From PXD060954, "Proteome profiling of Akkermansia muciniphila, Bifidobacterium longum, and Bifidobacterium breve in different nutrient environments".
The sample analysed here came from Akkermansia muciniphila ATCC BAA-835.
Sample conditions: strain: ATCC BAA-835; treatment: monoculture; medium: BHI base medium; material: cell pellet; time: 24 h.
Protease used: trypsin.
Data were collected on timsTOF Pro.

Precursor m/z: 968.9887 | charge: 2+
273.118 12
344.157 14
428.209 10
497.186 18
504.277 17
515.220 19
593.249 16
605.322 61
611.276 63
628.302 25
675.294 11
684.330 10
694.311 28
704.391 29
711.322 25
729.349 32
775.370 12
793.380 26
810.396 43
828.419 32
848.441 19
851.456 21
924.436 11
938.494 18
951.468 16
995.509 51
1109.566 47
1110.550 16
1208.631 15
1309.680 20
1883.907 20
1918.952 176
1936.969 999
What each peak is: y4 504.28, y5 605.32, y6 704.39, y7 851.46, y8 938.49, y9 995.51, y10 1109.57, y11 1208.63, y12 1309.68, b3 344.16, b5 515.22, b6 628.30, b7 729.35, b8 828.42, b6-NH3 611.28, b8-H2O 810.40, b9-H2O 924.44, parent 1936.97, int NTG 273.12
Interpretation: QNTGNLTVNGSFVTDTLR (near certain, 99%)
Modified residues: none
Formula: C81H133N25O30
Calculated monoisotopic mass: 1935.9650 Da
Matched intensity: 79%
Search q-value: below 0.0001
Source protein: Outer membrane autotransporter barrel domain protein (Amuc_1283, B2URM3)
Position in protein: 2303-2320
Taxon: Akkermansia muciniphila
Neutral mass: 1935.963 Da